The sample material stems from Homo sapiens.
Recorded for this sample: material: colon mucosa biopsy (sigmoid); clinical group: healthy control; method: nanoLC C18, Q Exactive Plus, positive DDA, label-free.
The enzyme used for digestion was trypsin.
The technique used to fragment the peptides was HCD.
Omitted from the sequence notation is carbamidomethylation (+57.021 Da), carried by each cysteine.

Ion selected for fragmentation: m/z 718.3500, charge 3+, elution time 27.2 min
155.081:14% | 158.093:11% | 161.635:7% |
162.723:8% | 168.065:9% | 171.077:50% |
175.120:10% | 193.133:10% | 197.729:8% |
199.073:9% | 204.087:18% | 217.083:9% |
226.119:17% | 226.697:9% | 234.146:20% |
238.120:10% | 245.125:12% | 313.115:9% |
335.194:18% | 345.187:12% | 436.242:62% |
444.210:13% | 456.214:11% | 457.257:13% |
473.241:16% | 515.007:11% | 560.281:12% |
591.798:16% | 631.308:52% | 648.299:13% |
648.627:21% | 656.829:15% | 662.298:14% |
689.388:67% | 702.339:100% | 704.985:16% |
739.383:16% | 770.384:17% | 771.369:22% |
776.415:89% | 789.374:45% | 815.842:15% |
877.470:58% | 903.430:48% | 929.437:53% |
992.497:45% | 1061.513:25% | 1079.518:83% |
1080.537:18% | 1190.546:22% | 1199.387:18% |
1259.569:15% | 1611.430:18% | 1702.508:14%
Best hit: KGSEASAASR(cit)QSDTSGPVTTSK (confidence 0.99)
Chemical formula: C85H145N27O38; Monoisotopic mass: 2152.0244 Da; Share of listed intensity explained: 63%; Bond coverage: 12 of 21; Protein match: Huntingtin (HTT, P42858)
Interpreted peaks: 155.081 int(GP), 199.073 int(SE-18), 217.083 int(SE), 234.146 y2, 245.125 int(SR(cit)), 335.194 y3, 436.242 y4, 456.214 b5-17, 473.241 b5, 631.308 b7, 689.388 y7, 702.339 b8, 771.369 b9-18, 776.415 y8, 789.374 b9, 877.470 y9, 929.437 b10-17, 992.497 y10, 1061.513 y11-18, 1079.518 y11, 1190.546 y12-17, 1259.569 b13-17